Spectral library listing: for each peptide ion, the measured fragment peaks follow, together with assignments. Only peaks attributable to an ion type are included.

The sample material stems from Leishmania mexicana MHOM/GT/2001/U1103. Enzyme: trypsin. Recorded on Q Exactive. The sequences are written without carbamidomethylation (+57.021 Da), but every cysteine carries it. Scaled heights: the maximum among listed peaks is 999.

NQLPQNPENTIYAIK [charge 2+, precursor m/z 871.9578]
129.102 <98>[y1-H2O] 130.086 <47>[y1-NH3] 136.076 <120>[immonium Y] 147.113 <99>[y1] 198.123 <13>[internal-PQ-CO] 215.114 <29>[a2] 226.083 <384>[b2-NH3] 226.117 <190>[internal-PQ] 243.109 <999>[b2] 260.197 <28>[y2]
331.233 <28>[y3] 338.184 <13>[b3-H2O] 339.166 <84>[b3-NH3] 340.162 <271>[internal-PQN] 356.193 <375>[b3] 442.192 <45>[internal-PENT] 494.297 <124>[y4] 566.258 <25>[internal-PQNPE] 680.296 <28>[internal-PQNPEN] 694.370 <45>[y12^2+]
718.341 <43>[internal-PENTIY] 822.480 <39>[y7] 1048.567 <296>[y9] 1162.611 <125>[y10] 1387.723 <386>[y12]
Assignment confidence: very strong, 99%